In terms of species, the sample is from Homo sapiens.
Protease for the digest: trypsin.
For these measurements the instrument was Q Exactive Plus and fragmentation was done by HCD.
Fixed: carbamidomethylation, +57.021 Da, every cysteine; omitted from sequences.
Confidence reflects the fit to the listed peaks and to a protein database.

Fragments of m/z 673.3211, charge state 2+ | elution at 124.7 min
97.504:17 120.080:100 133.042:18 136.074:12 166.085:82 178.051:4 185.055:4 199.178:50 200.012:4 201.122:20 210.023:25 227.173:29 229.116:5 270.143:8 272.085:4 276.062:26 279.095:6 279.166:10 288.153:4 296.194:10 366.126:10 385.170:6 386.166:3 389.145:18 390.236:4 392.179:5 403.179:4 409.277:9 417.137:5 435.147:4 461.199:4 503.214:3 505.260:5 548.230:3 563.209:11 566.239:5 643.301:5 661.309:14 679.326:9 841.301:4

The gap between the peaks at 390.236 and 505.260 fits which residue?
Observed difference: 115.024. Matching residue: aspartate (D). Residue mass: 115.027.

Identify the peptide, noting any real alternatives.
LIYDSSLCDLF (confidence 0.99)

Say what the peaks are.
imm(F) 120.080; y1 166.085; a2 199.178; b2 227.173; internal CD 276.062; internal SL 201.122; imm(C(cam)) 133.042; internal LCD 389.145; b6-H2O 661.309; imm(Y) 136.074; y2 279.166; internal YDS 366.126; b6 679.326; internal SSL-H2O 270.143; internal YD 279.095; internal DL 229.116; internal IYD 392.179; b4 505.260; internal SSL 288.153; b3 390.236; internal DSSL 403.179